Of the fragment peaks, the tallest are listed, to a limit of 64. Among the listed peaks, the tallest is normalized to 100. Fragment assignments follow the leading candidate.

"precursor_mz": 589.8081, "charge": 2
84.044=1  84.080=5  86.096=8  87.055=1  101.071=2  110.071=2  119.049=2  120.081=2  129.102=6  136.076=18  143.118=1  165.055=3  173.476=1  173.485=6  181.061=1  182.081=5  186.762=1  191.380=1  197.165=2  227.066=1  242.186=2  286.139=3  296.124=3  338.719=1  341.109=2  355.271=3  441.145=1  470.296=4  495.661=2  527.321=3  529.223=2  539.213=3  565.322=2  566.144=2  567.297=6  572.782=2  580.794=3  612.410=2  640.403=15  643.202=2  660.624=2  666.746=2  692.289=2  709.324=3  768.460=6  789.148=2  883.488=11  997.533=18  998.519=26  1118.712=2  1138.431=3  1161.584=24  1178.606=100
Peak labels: {"84.044": "imm Q-NH3", "84.080": "imm K-NH3", "86.096": "imm L/I", "87.055": "imm N", "101.071": "imm Q", "136.076": "imm Y", "182.081": "y1", "242.186": "b2", "286.139": "internal LDG", "296.124": "y2", "355.271": "b3", "470.296": "b4", "527.321": "b5", "539.213": "y4", "580.794": "p-H2O++", "612.410": "a6", "640.403": "b6", "692.289": "y6-NH3", "709.324": "y6", "768.460": "b7", "883.488": "b8", "997.533": "b9", "1178.606": "p"}
Peptide: KLLDGIQDNY, 99%
Mods: none; Calculated monoisotopic mass: 1177.5979 Da; Precursor error: +3.2 ppm; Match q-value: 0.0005; Measured neutral mass: 1177.602 Da; Stretches of unproven order: K1-L2

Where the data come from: The sample analysed here came from Homo sapiens. Recorded for this sample: run type: fraction series; strain: SK-N-MC expressing HLA-A*02:01; material: cells; health: Ewing sarcoma; treatment: untreated; extract: HLA class I peptides (bb7.2 immunoprecipitation); fraction: 9. Digestion protocol: none (no protease). Spectra from Orbitrap Fusion.